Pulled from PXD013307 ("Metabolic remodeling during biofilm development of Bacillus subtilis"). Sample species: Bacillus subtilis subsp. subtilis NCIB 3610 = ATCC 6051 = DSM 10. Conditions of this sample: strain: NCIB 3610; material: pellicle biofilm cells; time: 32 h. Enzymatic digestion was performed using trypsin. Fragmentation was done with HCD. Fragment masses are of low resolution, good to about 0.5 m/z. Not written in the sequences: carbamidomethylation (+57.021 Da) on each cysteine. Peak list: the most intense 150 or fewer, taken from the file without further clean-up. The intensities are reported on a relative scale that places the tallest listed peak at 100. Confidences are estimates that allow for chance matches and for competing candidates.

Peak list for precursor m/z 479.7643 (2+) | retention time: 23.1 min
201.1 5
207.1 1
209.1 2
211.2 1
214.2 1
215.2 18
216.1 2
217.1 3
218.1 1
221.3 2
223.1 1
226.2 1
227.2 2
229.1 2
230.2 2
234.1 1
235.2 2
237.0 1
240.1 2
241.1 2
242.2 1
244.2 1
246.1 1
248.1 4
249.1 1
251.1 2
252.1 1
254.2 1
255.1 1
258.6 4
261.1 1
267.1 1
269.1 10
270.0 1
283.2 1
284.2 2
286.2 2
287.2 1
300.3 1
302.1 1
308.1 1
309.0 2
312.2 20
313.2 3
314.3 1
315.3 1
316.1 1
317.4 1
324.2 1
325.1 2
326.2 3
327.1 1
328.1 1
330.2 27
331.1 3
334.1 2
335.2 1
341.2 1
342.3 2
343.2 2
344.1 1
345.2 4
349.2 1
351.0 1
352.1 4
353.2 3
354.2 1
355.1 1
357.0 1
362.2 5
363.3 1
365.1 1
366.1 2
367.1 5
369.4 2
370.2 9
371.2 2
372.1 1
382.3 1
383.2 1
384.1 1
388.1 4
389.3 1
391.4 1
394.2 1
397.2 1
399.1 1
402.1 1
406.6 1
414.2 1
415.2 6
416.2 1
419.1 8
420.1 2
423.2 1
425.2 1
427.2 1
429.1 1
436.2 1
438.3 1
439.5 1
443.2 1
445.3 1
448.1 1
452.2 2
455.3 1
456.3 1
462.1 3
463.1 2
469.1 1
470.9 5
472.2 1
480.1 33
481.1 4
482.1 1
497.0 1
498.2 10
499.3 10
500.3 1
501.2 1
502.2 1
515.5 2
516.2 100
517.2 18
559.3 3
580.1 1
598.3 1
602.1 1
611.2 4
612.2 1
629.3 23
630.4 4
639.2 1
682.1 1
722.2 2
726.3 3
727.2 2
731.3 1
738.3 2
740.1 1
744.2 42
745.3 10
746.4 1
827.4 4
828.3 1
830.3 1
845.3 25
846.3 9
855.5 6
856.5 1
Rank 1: LTDLPGNTK
Match confidence: very high, 99%
Elemental formula: C41H71N11O15; Calculated monoisotopic mass: 957.5131 Da; Precursor mass error: +1.0 ppm; Backbone bonds with an ion: 7 of 8; Protein match: Phage integrase (zpaO, S5DPV4); Taxon: Bacillus subtilis; Residues whose order the peaks leave open: T8-K9
Ion assignments:
b2 215.2
y2-H2O 230.2
y2 248.1
y5 2+ 258.6
b3-H2O 312.2
b3 330.2
y3-NH3 345.2
y3 362.2
y3 13C 363.3
a4 415.2
y4 419.1
y4 13C 420.1
y5-H2O 498.2
y5 516.2
y5 13C 517.2
y6 629.3
y6 13C 630.4
y7-H2O 726.3
y7 744.2
y7 13C 745.3
y8-H2O 827.4
y8-H2O 13C 828.3
y8 845.3
y8 13C 846.3